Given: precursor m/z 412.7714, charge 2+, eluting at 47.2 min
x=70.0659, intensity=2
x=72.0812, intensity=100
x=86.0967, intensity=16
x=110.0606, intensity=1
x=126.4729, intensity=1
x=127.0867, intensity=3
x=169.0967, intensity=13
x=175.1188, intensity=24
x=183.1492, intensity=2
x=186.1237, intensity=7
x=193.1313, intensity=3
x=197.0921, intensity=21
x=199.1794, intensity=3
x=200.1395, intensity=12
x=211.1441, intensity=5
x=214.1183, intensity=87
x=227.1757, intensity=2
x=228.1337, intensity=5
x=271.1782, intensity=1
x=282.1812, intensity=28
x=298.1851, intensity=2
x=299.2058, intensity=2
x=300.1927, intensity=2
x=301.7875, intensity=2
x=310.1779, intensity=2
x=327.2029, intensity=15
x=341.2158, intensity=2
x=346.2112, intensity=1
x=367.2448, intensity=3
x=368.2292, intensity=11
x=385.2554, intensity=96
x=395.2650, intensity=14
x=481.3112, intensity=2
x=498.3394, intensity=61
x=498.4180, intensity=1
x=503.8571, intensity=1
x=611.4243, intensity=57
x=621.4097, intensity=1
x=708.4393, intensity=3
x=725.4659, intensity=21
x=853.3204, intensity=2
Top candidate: VNILPLR
Chance of being right: 99%
Competing matches: n/a
PTMs: none
Elemental formula: C38H69N11O9
Share of listed intensity explained: 88%
Bonds covered: 5 of 6
Source protein: Autophagy-related protein 2 (SMACR_05551, A0A8S8ZW19)
Residues: 1715-1721
Protein's organism: Sordaria macrospora
Precursor neutral mass: 823.528 Da
Stretches of unproven order: P5-L6
Fragment ions:
x=70.0659, intensity=2, ion=Imm-P
x=72.0812, intensity=100, ion=Imm-V
x=86.0967, intensity=16, ion=Imm-L/I
x=110.0606, intensity=1, ion=?
x=126.4729, intensity=1, ion=?
x=127.0867, intensity=3, ion=?
x=169.0967, intensity=13, ion=?
x=175.1188, intensity=24, ion=y1
x=183.1492, intensity=2, ion=LP-CO internal
x=186.1237, intensity=7, ion=a2
x=193.1313, intensity=3, ion=?
x=197.0921, intensity=21, ion=b2-NH3
x=199.1794, intensity=3, ion=IL-CO internal
x=200.1395, intensity=12, ion=NI-CO internal
x=211.1441, intensity=5, ion=LP internal
x=214.1183, intensity=87, ion=b2
x=227.1757, intensity=2, ion=IL internal
x=228.1337, intensity=5, ion=NI internal
x=271.1782, intensity=1, ion=y2-NH3
x=282.1812, intensity=28, ion=?
x=298.1851, intensity=2, ion=?
x=299.2058, intensity=2, ion=a3
x=300.1927, intensity=2, ion=?
x=301.7875, intensity=2, ion=?
x=310.1779, intensity=2, ion=b3-NH3
x=327.2029, intensity=15, ion=b3
x=341.2158, intensity=2, ion=NIL internal
x=346.2112, intensity=1, ion=?
x=367.2448, intensity=3, ion=y3-H2O
x=368.2292, intensity=11, ion=y3-NH3
x=385.2554, intensity=96, ion=y3
x=395.2650, intensity=14, ion=?
x=481.3112, intensity=2, ion=y4-NH3
x=498.3394, intensity=61, ion=y4
x=498.4180, intensity=1, ion=?
x=503.8571, intensity=1, ion=?
x=611.4243, intensity=57, ion=y5
x=621.4097, intensity=1, ion=?
x=708.4393, intensity=3, ion=y6-NH3
x=725.4659, intensity=21, ion=y6
x=853.3204, intensity=2, ion=?

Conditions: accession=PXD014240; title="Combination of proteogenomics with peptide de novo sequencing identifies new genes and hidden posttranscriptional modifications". The sample is from Sordaria macrospora. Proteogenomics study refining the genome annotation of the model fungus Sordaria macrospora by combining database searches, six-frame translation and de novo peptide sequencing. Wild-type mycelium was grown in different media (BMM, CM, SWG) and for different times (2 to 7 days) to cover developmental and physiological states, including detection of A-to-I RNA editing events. Digestion enzyme: trypsin.